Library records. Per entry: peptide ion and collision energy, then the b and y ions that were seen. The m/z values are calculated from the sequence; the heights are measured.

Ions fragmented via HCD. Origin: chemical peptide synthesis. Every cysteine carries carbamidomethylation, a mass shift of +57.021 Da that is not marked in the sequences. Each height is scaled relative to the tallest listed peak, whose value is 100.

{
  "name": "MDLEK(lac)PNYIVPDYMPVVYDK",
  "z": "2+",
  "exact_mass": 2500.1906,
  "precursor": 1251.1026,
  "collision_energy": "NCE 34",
  "ions": [
  {"mz": 147.113, "intensity": 10, "ion": "y1"},
  {"mz": 247.075, "intensity": 34, "ion": "b2"},
  {"mz": 262.140, "intensity": 20, "ion": "y2"},
  {"mz": 360.159, "intensity": 37, "ion": "b3"},
  {"mz": 425.203, "intensity": 38, "ion": "y3"},
  {"mz": 489.201, "intensity": 21, "ion": "b4"},
  {"mz": 524.271, "intensity": 30, "ion": "y4"},
  {"mz": 689.317, "intensity": 14, "ion": "b5"},
  {"mz": 720.393, "intensity": 100, "ion": "y6"},
  {"mz": 851.433, "intensity": 11, "ion": "y7"},
  {"mz": 1014.496, "intensity": 18, "ion": "y8"},
  {"mz": 1226.576, "intensity": 74, "ion": "y10"},
  {"mz": 1325.645, "intensity": 21, "ion": "y11"}
]
}

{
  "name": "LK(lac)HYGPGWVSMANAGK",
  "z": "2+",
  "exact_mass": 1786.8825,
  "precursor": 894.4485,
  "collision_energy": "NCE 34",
  "ions": [
  {"mz": 147.113, "intensity": 24, "ion": "y1"},
  {"mz": 204.134, "intensity": 38, "ion": "y2"},
  {"mz": 275.171, "intensity": 33, "ion": "y3"},
  {"mz": 314.207, "intensity": 22, "ion": "b2"},
  {"mz": 389.214, "intensity": 28, "ion": "y4"},
  {"mz": 451.266, "intensity": 100, "ion": "b3"},
  {"mz": 460.251, "intensity": 30, "ion": "y5"},
  {"mz": 506.256, "intensity": 7, "ion": "b8^2+"},
  {"mz": 559.277, "intensity": 4, "ion": "y11^2+"},
  {"mz": 591.292, "intensity": 15, "ion": "y6"},
  {"mz": 599.306, "intensity": 5, "ion": "b10^2+"},
  {"mz": 614.330, "intensity": 15, "ion": "b4"},
  {"mz": 671.351, "intensity": 19, "ion": "b5"},
  {"mz": 678.324, "intensity": 52, "ion": "y7"},
  {"mz": 737.848, "intensity": 36, "ion": "y14^2+"},
  {"mz": 777.392, "intensity": 22, "ion": "y8"},
  {"mz": 825.425, "intensity": 6, "ion": "b7"},
  {"mz": 837.906, "intensity": 6, "ion": "y15^2+"},
  {"mz": 963.472, "intensity": 9, "ion": "y9"},
  {"mz": 1011.505, "intensity": 14, "ion": "b8"},
  {"mz": 1020.493, "intensity": 10, "ion": "y10"},
  {"mz": 1110.573, "intensity": 17, "ion": "b9"},
  {"mz": 1117.546, "intensity": 44, "ion": "y11"},
  {"mz": 1174.567, "intensity": 98, "ion": "y12"},
  {"mz": 1197.605, "intensity": 6, "ion": "b10"},
  {"mz": 1337.631, "intensity": 41, "ion": "y13"},
  {"mz": 1399.683, "intensity": 9, "ion": "b12"},
  {"mz": 1474.690, "intensity": 20, "ion": "y14"},
  {"mz": 1513.726, "intensity": 5, "ion": "b13"},
  {"mz": 1584.763, "intensity": 4, "ion": "b14"}
]
}

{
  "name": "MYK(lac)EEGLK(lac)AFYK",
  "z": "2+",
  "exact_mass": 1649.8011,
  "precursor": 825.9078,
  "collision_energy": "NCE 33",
  "ions": [
  {"mz": 147.113, "intensity": 28, "ion": "y1"},
  {"mz": 295.111, "intensity": 13, "ion": "b2"},
  {"mz": 310.176, "intensity": 36, "ion": "y2"},
  {"mz": 457.245, "intensity": 36, "ion": "y3"},
  {"mz": 495.227, "intensity": 56, "ion": "b3"},
  {"mz": 528.282, "intensity": 43, "ion": "y4"},
  {"mz": 624.270, "intensity": 6, "ion": "b4"},
  {"mz": 678.856, "intensity": 8, "ion": "y10^2+"},
  {"mz": 728.398, "intensity": 36, "ion": "y5"},
  {"mz": 841.482, "intensity": 8, "ion": "y6"},
  {"mz": 898.503, "intensity": 50, "ion": "y7"},
  {"mz": 1027.546, "intensity": 68, "ion": "y8"},
  {"mz": 1156.589, "intensity": 100, "ion": "y9"},
  {"mz": 1356.705, "intensity": 43, "ion": "y10"},
  {"mz": 1519.768, "intensity": 5, "ion": "y11"}
]
}

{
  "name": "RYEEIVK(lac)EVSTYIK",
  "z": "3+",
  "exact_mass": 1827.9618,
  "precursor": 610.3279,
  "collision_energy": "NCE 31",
  "ions": [
  {"mz": 147.113, "intensity": 39, "ion": "y1"},
  {"mz": 260.197, "intensity": 20, "ion": "y2"},
  {"mz": 262.658, "intensity": 1, "ion": "y4^2+"},
  {"mz": 289.632, "intensity": 1, "ion": "b4^2+"},
  {"mz": 306.174, "intensity": 2, "ion": "y5^2+"},
  {"mz": 320.172, "intensity": 5, "ion": "b2"},
  {"mz": 346.174, "intensity": 1, "ion": "b5^2+"},
  {"mz": 355.708, "intensity": 2, "ion": "y6^2+"},
  {"mz": 395.708, "intensity": 1, "ion": "b6^2+"},
  {"mz": 420.229, "intensity": 1, "ion": "y7^2+"},
  {"mz": 423.260, "intensity": 17, "ion": "y3"},
  {"mz": 449.214, "intensity": 9, "ion": "b3"},
  {"mz": 495.766, "intensity": 8, "ion": "b7^2+"},
  {"mz": 520.287, "intensity": 23, "ion": "y8^2+"},
  {"mz": 524.308, "intensity": 18, "ion": "y4"},
  {"mz": 560.288, "intensity": 7, "ion": "b8^2+"},
  {"mz": 569.821, "intensity": 7, "ion": "y9^2+"},
  {"mz": 578.257, "intensity": 84, "ion": "b4"},
  {"mz": 609.822, "intensity": 5, "ion": "b9^2+"},
  {"mz": 611.340, "intensity": 76, "ion": "y5"},
  {"mz": 653.338, "intensity": 3, "ion": "b10^2+"},
  {"mz": 691.341, "intensity": 100, "ion": "b5"},
  {"mz": 703.862, "intensity": 1, "ion": "b11^2+"},
  {"mz": 710.408, "intensity": 54, "ion": "y6"},
  {"mz": 755.406, "intensity": 1, "ion": "y12^2+"},
  {"mz": 790.409, "intensity": 88, "ion": "b6"},
  {"mz": 839.451, "intensity": 70, "ion": "y7"},
  {"mz": 990.525, "intensity": 18, "ion": "b7"},
  {"mz": 1039.567, "intensity": 45, "ion": "y8"},
  {"mz": 1119.568, "intensity": 18, "ion": "b8"},
  {"mz": 1138.635, "intensity": 6, "ion": "y9"},
  {"mz": 1218.636, "intensity": 1, "ion": "b9"},
  {"mz": 1406.716, "intensity": 1, "ion": "b11"},
  {"mz": 1569.780, "intensity": 1, "ion": "b12"}
]
}

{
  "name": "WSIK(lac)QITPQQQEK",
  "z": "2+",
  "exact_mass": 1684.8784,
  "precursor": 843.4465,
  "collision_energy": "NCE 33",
  "ions": [
  {"mz": 147.113, "intensity": 18, "ion": "y1"},
  {"mz": 274.119, "intensity": 22, "ion": "b2"},
  {"mz": 276.155, "intensity": 4, "ion": "y2"},
  {"mz": 387.203, "intensity": 4, "ion": "b3"},
  {"mz": 404.214, "intensity": 5, "ion": "y3"},
  {"mz": 532.273, "intensity": 10, "ion": "y4"},
  {"mz": 587.319, "intensity": 11, "ion": "b4"},
  {"mz": 650.349, "intensity": 6, "ion": "y10^2+"},
  {"mz": 660.331, "intensity": 3, "ion": "y5"},
  {"mz": 715.377, "intensity": 6, "ion": "b5"},
  {"mz": 757.384, "intensity": 100, "ion": "y6"},
  {"mz": 858.432, "intensity": 60, "ion": "y7"},
  {"mz": 929.509, "intensity": 7, "ion": "b7"},
  {"mz": 971.516, "intensity": 33, "ion": "y8"},
  {"mz": 1099.574, "intensity": 27, "ion": "y9"},
  {"mz": 1299.690, "intensity": 16, "ion": "y10"}
]
}

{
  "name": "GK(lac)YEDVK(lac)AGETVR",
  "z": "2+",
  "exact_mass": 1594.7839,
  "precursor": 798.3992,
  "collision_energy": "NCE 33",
  "ions": [
  {"mz": 175.119, "intensity": 35, "ion": "y1"},
  {"mz": 258.145, "intensity": 97, "ion": "b2"},
  {"mz": 274.187, "intensity": 5, "ion": "y2"},
  {"mz": 375.235, "intensity": 17, "ion": "y3"},
  {"mz": 421.208, "intensity": 25, "ion": "b3"},
  {"mz": 561.299, "intensity": 40, "ion": "y5"},
  {"mz": 632.336, "intensity": 61, "ion": "y6"},
  {"mz": 665.278, "intensity": 5, "ion": "b5"},
  {"mz": 832.452, "intensity": 78, "ion": "y7"},
  {"mz": 931.521, "intensity": 39, "ion": "y8"},
  {"mz": 1046.548, "intensity": 65, "ion": "y9"},
  {"mz": 1175.590, "intensity": 76, "ion": "y10"},
  {"mz": 1338.654, "intensity": 100, "ion": "y11"}
]
}

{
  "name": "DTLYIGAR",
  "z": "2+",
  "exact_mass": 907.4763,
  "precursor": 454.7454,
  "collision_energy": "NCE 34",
  "ions": [
  {"mz": 175.119, "intensity": 23, "ion": "y1"},
  {"mz": 217.082, "intensity": 24, "ion": "b2"},
  {"mz": 246.156, "intensity": 2, "ion": "y2"},
  {"mz": 303.178, "intensity": 34, "ion": "y3"},
  {"mz": 330.166, "intensity": 6, "ion": "b3"},
  {"mz": 416.262, "intensity": 61, "ion": "y4"},
  {"mz": 579.325, "intensity": 100, "ion": "y5"},
  {"mz": 692.409, "intensity": 47, "ion": "y6"}
]
}

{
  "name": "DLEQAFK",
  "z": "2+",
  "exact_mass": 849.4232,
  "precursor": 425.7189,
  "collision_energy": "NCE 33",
  "ions": [
  {"mz": 147.113, "intensity": 100, "ion": "y1"},
  {"mz": 229.118, "intensity": 22, "ion": "b2"},
  {"mz": 294.181, "intensity": 51, "ion": "y2"},
  {"mz": 365.218, "intensity": 35, "ion": "y3"},
  {"mz": 493.277, "intensity": 22, "ion": "y4"},
  {"mz": 622.320, "intensity": 55, "ion": "y5"}
]
}